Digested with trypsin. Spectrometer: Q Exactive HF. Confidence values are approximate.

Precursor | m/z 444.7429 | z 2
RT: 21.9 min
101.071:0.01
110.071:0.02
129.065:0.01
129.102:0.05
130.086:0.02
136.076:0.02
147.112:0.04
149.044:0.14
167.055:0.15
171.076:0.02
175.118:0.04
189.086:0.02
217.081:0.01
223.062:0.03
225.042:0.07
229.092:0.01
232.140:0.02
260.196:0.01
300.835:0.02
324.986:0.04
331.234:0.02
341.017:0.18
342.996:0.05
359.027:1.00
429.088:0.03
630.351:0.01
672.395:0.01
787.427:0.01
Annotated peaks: y1 (147.112) | y2 (260.196) | y3 (331.234) | y6 (672.395) | y7 (787.427) | b2 (217.081) | y1-18 (129.102) | y1-17 (130.086) | a2 (189.086)
Candidate peptides: {"TDNNIALK": "probable"}
Mods: none; Formula: C37H65N11O14; Monoisotopic mass: 887.4712 Da; Share of listed intensity explained: 9%; Bonds covered: 5 of 7; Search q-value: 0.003; Measured neutral mass: 887.471 Da